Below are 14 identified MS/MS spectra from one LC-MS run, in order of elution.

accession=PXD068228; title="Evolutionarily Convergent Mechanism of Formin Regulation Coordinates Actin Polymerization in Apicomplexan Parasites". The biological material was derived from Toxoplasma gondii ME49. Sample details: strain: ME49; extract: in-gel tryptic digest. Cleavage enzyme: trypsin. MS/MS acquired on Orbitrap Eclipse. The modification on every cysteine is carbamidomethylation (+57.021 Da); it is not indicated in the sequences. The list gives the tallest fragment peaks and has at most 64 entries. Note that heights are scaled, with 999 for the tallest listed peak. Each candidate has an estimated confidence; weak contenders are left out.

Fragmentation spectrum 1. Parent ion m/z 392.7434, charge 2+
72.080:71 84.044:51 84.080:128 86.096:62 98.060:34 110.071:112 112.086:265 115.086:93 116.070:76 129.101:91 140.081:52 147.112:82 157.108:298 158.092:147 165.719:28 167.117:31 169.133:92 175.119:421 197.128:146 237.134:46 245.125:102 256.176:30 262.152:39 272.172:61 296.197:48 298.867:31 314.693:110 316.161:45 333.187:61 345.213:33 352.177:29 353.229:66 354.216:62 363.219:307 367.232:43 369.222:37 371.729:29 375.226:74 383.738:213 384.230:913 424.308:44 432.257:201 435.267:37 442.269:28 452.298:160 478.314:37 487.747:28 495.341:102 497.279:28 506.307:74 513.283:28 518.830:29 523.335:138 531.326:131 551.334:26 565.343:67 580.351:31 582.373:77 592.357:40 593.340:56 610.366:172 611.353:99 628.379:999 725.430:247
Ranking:
#1 RPVVASR [0.99]
Share of listed intensity explained: 72%
Protein's organism: Toxoplasma gondii
Peak labels:
- 72.080: imm(V)
- 112.086: imm(R-NH3)
- 157.108: y1-H2O
- 158.092: y1-NH3
- 169.133: int PV-CO
- 175.119: y1
- 197.128: int PV
- 237.134: b2-NH3
- 245.125: y2-NH3
- 262.152: y2
- 296.197: int PVV
- 314.693: y6++
- 316.161: y3-NH3
- 333.187: y3
- 353.229: b3
- 367.232: int PVVA
- 383.738: prec-H2O++
- 384.230: prec-NH3++
- 432.257: y4
- 435.267: b4-NH3
- 452.298: b4
- 495.341: a5
- 506.307: b5-NH3
- 523.335: b5
- 531.326: y5
- 582.373: a6
- 592.357: b6-H2O
- 593.340: b6-NH3
- 610.366: b6
- 611.353: y6-NH3
- 628.379: y6

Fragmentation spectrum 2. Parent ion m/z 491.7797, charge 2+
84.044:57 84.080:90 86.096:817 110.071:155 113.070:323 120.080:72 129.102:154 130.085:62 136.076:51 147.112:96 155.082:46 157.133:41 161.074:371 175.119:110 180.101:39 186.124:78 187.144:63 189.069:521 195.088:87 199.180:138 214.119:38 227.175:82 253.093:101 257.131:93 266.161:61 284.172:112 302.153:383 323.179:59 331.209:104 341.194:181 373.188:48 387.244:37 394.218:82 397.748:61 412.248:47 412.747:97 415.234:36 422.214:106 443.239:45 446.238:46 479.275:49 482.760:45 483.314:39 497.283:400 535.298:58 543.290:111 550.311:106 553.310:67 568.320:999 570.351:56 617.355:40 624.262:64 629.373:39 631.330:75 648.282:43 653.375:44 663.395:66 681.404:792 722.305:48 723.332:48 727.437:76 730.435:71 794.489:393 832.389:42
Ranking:
#1 GMLLAGVGHK [0.99]
Share of listed intensity explained: 68%
Protein's organism: Toxoplasma gondii
Peak labels:
- 84.080: imm(K-NH3)
- 86.096: imm(L/I)
- 110.071: imm(H)
- 129.102: y1-H2O
- 130.085: y1-NH3
- 147.112: y1
- 161.074: a2
- 189.069: b2
- 195.088: int GH
- 199.180: int LL-CO
- 214.119: int GVG
- 227.175: int LL
- 266.161: y2-H2O
- 284.172: y2
- 302.153: b3
- 341.194: y3
- 387.244: a4
- 397.748: y8++
- 415.234: b4
- 497.283: y5
- 568.320: y6
- 681.404: y7
- 794.489: y8

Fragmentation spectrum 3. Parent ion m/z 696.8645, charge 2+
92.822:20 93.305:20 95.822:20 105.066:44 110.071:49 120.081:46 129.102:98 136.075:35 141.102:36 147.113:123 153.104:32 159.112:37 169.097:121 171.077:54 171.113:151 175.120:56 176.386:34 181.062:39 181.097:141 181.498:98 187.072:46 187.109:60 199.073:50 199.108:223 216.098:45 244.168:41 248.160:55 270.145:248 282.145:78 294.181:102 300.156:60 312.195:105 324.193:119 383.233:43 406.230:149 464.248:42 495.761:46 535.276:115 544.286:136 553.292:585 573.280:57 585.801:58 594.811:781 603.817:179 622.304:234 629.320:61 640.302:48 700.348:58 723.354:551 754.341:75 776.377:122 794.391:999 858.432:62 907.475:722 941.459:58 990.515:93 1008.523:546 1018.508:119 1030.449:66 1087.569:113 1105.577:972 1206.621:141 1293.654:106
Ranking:
#1 VSTPTLATSEGTTK [0.99]
Share of listed intensity explained: 84%
Protein's organism: Toxoplasma gondii
Peak labels:
- 129.102: y1-H2O
- 147.113: y1
- 159.112: a2
- 169.097: b2-H2O
- 171.113: int TP-CO
- 181.097: int TP-H2O
- 187.072: int EG
- 187.109: b2
- 199.108: int TP
- 248.160: y2
- 270.145: b3-H2O
- 282.145: int TPT-H2O
- 294.181: int PTL-H2O
- 300.156: int TPT
- 312.195: int PTL
- 383.233: int PTLA
- 406.230: y4
- 495.761: y10-H2O++
- 535.276: y5
- 544.286: y11-H2O++
- 553.292: y11++
- 594.811: y12-H2O++
- 603.817: y12++
- 622.304: y6
- 723.354: y7
- 776.377: y8-H2O
- 794.391: y8
- 907.475: y9
- 990.515: y10-H2O
- 1008.523: y10
- 1087.569: y11-H2O
- 1105.577: y11
- 1206.621: y12
- 1293.654: y13

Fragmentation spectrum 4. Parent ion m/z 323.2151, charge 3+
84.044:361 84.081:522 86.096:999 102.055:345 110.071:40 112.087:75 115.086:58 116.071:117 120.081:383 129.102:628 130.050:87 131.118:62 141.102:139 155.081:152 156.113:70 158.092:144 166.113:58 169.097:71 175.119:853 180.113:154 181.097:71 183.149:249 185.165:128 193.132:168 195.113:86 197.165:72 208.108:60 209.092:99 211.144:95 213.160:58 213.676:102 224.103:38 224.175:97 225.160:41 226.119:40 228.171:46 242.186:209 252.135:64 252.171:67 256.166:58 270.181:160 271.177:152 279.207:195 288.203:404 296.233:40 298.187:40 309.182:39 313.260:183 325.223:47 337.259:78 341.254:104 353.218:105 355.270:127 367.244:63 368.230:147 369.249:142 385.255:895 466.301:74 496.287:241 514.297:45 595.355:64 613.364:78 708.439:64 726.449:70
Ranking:
#1 LKLVEPLR [0.98]
Share of listed intensity explained: 64%
Peak labels:
- 84.044: imm(E-H2O)
- 84.081: imm(K-NH3)
- 86.096: imm(L/I)
- 102.055: imm(E)
- 112.087: imm(R-NH3)
- 158.092: y1-NH3
- 175.119: y1
- 183.149: int PL-CO
- 185.165: int LV-CO
- 193.132: y3++
- 211.144: int PL
- 213.160: int LV
- 224.175: b2-H2O
- 225.160: b2-NH3
- 242.186: b2
- 271.177: y2-NH3
- 288.203: y2
- 337.259: b3-H2O
- 341.254: int KLV
- 355.270: b3
- 367.244: y3-H2O
- 368.230: y3-NH3
- 385.255: y3
- 496.287: y4-H2O
- 514.297: y4
- 595.355: y5-H2O
- 613.364: y5
- 708.439: y6-H2O
- 726.449: y6

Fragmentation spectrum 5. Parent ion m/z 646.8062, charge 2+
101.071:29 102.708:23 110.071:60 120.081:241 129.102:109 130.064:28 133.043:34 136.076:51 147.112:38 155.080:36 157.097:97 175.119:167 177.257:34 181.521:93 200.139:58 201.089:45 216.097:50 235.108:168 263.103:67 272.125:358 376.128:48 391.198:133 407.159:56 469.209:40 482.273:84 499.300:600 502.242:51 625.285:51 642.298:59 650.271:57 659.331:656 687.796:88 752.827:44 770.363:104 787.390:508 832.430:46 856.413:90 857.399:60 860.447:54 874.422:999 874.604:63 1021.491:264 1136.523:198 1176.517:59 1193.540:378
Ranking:
#1 VGDFSQCPNLR [0.99]
Share of listed intensity explained: 83%
Protein's organism: Toxoplasma gondii
Peak labels:
- 101.071: imm(Q)
- 120.081: imm(F)
- 129.102: a2
- 133.043: imm(C(cam))
- 157.097: b2
- 175.119: y1
- 216.097: int SQ
- 235.108: int FS
- 263.103: int DF
- 272.125: b3
- 376.128: int SQC
- 407.159: int GDFS
- 482.273: y4-NH3
- 499.300: y4
- 502.242: y8-H2O++
- 659.331: y5
- 770.363: y6-NH3
- 787.390: y6
- 856.413: y7-H2O
- 857.399: y7-NH3
- 874.422: y7
- 1021.491: y8
- 1136.523: y9
- 1176.517: y10-NH3
- 1193.540: y10

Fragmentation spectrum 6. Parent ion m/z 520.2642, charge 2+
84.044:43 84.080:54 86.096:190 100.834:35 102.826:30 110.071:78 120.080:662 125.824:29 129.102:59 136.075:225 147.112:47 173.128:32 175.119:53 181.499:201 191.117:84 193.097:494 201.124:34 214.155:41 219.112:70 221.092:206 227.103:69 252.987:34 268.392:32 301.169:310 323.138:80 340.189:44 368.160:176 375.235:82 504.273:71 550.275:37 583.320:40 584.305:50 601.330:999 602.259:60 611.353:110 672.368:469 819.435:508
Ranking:
#1 GYFAPELSR [0.99]
Share of listed intensity explained: 84%
Protein's organism: Toxoplasma gondii
Peak labels:
- 84.044: imm(E-H2O)
- 86.096: imm(L/I)
- 120.080: imm(F)
- 136.075: imm(Y)
- 173.128: int LS-CO
- 175.119: y1
- 191.117: int FA-CO
- 193.097: a2
- 201.124: int LS
- 219.112: int FA
- 221.092: b2
- 227.103: int PE
- 301.169: y5++
- 340.189: int PEL
- 368.160: b3
- 375.235: y3
- 504.273: y4
- 583.320: y5-H2O
- 584.305: y5-NH3
- 601.330: y5
- 672.368: y6
- 819.435: y7

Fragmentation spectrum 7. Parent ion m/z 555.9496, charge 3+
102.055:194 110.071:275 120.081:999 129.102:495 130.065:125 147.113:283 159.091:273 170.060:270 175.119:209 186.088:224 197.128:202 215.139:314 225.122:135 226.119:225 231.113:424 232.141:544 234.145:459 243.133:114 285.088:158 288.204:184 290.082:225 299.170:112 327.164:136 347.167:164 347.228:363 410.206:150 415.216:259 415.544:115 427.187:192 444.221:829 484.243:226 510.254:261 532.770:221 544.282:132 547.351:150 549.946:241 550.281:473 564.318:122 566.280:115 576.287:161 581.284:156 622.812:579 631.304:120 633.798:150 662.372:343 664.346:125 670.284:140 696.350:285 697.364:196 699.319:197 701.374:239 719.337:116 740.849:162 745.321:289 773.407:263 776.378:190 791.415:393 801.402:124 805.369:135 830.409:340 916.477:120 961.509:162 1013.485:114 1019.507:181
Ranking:
#1 QFGDKEGIEDTVLSK [0.99]
Share of listed intensity explained: 34%
Protein's organism: Toxoplasma gondii
Peak labels:
- 102.055: imm(E)
- 120.081: imm(F)
- 129.102: y1-H2O
- 147.113: y1
- 215.139: y4-NH3++
- 234.145: y2
- 347.228: y3
- 547.351: y5
- 549.946: prec-H2O+++
- 550.281: prec-H2O+++ isotope
- 662.372: y6
- 745.321: b7-NH3
- 773.407: y7-H2O
- 791.415: y7
- 961.509: y9

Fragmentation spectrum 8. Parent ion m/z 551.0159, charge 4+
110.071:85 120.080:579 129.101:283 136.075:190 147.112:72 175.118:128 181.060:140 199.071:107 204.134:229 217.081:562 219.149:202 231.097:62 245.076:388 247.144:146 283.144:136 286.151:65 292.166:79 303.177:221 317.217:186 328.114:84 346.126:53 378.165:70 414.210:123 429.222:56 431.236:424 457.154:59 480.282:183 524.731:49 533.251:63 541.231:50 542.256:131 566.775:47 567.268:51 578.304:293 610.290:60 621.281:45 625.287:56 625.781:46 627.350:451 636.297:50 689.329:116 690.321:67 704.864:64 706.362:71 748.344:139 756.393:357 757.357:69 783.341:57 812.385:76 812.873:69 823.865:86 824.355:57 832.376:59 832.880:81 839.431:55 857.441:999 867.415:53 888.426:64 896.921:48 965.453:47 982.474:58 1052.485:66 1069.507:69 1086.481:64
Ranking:
#1 VFYKVDDQHSFEQFQQR [0.99]
Share of listed intensity explained: 35%
Protein's organism: Toxoplasma gondii
Peak labels:
- 110.071: imm(H)
- 120.080: imm(F)
- 136.075: imm(Y)
- 175.118: y1
- 219.149: a2
- 247.144: b2
- 286.151: y2-NH3
- 303.177: y2
- 414.210: y3-NH3
- 431.236: y3
- 566.775: b9++
- 578.304: y4
- 610.290: b10++
- 706.362: y5
- 748.344: b12++
- 823.865: y13-NH3++
- 832.376: y13++
- 832.880: y13++ isotope
- 965.453: y7-NH3
- 982.474: y7
- 1052.485: y8-NH3
- 1069.507: y8

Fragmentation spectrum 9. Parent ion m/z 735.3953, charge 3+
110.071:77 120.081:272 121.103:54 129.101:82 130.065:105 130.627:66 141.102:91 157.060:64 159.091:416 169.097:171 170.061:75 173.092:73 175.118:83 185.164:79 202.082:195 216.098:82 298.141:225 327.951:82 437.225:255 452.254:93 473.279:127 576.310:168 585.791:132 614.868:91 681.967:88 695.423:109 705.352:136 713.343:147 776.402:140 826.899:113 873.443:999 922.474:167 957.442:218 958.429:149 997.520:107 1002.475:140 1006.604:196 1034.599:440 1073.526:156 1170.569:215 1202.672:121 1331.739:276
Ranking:
#1 LPELRPAVSAPAEPAETGVSGR [0.90]
Share of listed intensity explained: 59%
Protein's organism: Toxoplasma gondii
Peak labels:
- 141.102: int PA-CO
- 169.097: int PA
- 175.118: y1
- 298.141: int PAE
- 437.225: y9++
- 473.279: b9-H2O++
- 576.310: y6
- 585.791: y12++
- 705.352: y7
- 776.402: y8
- 873.443: y9
- 997.520: y20++
- 1002.475: y10
- 1006.604: a10
- 1034.599: b10
- 1073.526: y11
- 1170.569: y12
- 1202.672: b12
- 1331.739: b13

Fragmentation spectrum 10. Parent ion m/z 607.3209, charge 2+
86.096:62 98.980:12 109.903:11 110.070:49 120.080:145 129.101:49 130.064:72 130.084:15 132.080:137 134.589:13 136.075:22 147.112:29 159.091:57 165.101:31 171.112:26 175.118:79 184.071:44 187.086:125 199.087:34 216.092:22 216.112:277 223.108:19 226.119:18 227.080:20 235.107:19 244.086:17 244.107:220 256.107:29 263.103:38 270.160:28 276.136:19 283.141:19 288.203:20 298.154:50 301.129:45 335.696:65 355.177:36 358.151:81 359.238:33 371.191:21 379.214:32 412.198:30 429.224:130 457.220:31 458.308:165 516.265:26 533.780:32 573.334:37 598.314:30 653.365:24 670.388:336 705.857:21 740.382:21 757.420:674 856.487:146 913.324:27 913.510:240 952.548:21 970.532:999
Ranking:
#1 GWGGVSPDVALR [0.99]
Share of listed intensity explained: 74%
Protein's organism: Toxoplasma gondii
Peak labels:
- 86.096: imm(L/I)
- 159.091: imm(W)
- 171.112: int VA
- 175.118: y1
- 216.112: a2
- 244.107: b2
- 288.203: y2
- 301.129: b3
- 335.696: y6++
- 358.151: b4
- 359.238: y3
- 379.214: y7++
- 429.224: a5
- 457.220: b5
- 458.308: y4
- 573.334: y5
- 598.314: prec-H2O++
- 653.365: y6-NH3
- 670.388: y6
- 757.420: y7
- 856.487: y8
- 913.510: y9
- 970.532: y10

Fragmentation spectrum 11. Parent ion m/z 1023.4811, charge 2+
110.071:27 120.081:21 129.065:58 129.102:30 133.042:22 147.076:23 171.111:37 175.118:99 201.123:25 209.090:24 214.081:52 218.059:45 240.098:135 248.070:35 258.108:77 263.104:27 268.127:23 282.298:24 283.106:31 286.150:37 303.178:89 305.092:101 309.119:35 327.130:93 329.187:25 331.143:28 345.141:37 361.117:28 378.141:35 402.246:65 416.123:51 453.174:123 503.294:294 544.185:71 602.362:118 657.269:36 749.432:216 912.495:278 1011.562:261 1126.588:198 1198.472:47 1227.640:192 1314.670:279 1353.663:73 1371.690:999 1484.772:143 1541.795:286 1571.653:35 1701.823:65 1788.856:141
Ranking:
#1 EQSCGLGSTDVYFVTVQR [0.99]
Share of listed intensity explained: 85%
Protein's organism: Toxoplasma gondii
Peak labels:
- 120.081: imm(F)
- 133.042: imm(C(cam))
- 171.111: int GL
- 175.118: y1
- 201.123: int VT
- 218.059: int CG
- 240.098: b2-H2O
- 248.070: int SC
- 258.108: b2
- 286.150: y2-NH3
- 303.178: y2
- 305.092: int SCG
- 327.130: b3-H2O
- 331.143: int CGL
- 345.141: b3
- 402.246: y3
- 503.294: y4
- 544.185: b5-H2O
- 602.362: y5
- 657.269: b6-H2O
- 749.432: y6
- 912.495: y7
- 1011.562: y8
- 1126.588: y9
- 1227.640: y10
- 1314.670: y11
- 1371.690: y12
- 1484.772: y13
- 1541.795: y14
- 1701.823: y15
- 1788.856: y16

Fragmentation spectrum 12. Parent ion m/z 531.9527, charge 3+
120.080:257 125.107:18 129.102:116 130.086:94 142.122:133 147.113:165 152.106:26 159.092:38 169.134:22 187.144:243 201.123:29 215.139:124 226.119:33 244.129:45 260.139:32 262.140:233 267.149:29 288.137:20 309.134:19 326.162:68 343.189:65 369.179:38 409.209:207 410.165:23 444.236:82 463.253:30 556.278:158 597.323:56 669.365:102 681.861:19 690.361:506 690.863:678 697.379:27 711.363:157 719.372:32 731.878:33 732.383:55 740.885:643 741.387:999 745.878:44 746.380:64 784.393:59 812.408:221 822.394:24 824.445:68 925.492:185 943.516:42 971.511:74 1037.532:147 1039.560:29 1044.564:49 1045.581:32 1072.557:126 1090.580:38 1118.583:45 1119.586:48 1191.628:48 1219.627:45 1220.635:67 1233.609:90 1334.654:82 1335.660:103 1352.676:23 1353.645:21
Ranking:
#1 ITWRPGVDIFFDK [0.99]
Share of listed intensity explained: 73%
Peak labels:
- 120.080: imm(F)
- 129.102: y1-H2O
- 130.086: y1-NH3
- 147.113: y1
- 159.092: imm(W)
- 187.144: a2
- 215.139: b2
- 244.129: y2-H2O
- 260.139: int TW-CO
- 262.140: y2
- 288.137: int TW
- 343.189: int WR
- 369.179: int PGVD
- 409.209: y3
- 444.236: int TWR
- 463.253: b8++
- 556.278: y4
- 597.323: y10++
- 669.365: y5
- 690.361: y11++
- 690.863: y11++ isotope
- 731.878: y12-H2O++
- 732.383: y12-H2O++ isotope
- 740.885: y12++
- 741.387: y12++ isotope
- 784.393: y6
- 925.492: b8
- 1037.532: y9

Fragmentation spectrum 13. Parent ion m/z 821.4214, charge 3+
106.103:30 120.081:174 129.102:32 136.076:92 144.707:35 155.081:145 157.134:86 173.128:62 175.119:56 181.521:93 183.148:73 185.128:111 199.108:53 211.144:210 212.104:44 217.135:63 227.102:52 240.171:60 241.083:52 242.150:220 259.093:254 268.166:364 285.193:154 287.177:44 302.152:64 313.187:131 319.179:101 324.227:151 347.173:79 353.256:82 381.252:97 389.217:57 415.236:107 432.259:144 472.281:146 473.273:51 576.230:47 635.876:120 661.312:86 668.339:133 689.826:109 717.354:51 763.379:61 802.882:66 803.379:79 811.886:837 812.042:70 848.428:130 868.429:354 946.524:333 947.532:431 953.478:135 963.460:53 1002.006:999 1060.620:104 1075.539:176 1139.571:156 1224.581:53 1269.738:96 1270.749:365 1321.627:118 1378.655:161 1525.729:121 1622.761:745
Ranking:
#1 LAGAFPGILPFGPNFDKEEWTR [0.99]
Share of listed intensity explained: 70%
Protein's organism: Toxoplasma gondii
Peak labels:
- 120.081: imm(F)
- 155.081: int PG
- 157.134: a2
- 175.119: y1
- 183.148: int LP-CO
- 185.128: b2
- 211.144: int LP
- 212.104: int PN
- 241.083: int EE-H2O
- 242.150: b3
- 259.093: int EE
- 268.166: int PGI
- 285.193: a4
- 302.152: int FPG
- 313.187: b4
- 324.227: int ILP
- 347.173: int AGAF
- 381.252: int PGIL
- 415.236: int FPGI
- 661.312: y10++
- 689.826: y11++
- 802.882: y13-H2O++
- 803.379: y13-NH3++
- 811.886: y13++
- 848.428: y6
- 868.429: y14++
- 953.478: y16++
- 963.460: y7
- 1002.006: y17++
- 1075.539: y18++
- 1139.571: y20++
- 1224.581: y9
- 1321.627: y10
- 1378.655: y11
- 1525.729: y12
- 1622.761: y13

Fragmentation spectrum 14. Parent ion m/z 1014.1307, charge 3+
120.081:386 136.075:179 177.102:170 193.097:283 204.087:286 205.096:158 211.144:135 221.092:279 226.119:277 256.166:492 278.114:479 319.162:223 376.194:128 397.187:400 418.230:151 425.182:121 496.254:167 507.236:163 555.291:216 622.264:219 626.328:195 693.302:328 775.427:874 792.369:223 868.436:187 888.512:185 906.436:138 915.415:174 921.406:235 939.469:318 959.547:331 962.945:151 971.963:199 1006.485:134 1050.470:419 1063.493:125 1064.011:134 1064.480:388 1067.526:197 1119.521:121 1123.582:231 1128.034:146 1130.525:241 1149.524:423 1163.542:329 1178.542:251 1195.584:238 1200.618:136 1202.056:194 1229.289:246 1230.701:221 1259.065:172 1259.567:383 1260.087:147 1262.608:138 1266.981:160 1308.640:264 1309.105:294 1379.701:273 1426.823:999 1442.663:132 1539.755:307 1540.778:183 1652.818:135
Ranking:
#1 GYGFVDFEDAESALCALQQANQAHVDGK [0.99]
Share of listed intensity explained: 36%
Protein's organism: Toxoplasma gondii
Peak labels:
- 120.081: imm(F)
- 136.075: imm(Y)
- 193.097: a2
- 221.092: b2
- 278.114: b3
- 319.162: y3
- 397.187: a4
- 418.230: y4
- 425.182: b4
- 555.291: y5
- 626.328: y6
- 868.436: y8
- 939.469: y9
- 1063.493: y20++
- 1067.526: y10
- 1119.521: y21-NH3++
- 1128.034: y21++
- 1178.542: y11-NH3
- 1195.584: y11
- 1259.065: y23++
- 1259.567: y23++ isotope
- 1379.701: y13
- 1539.755: y14
- 1652.818: y15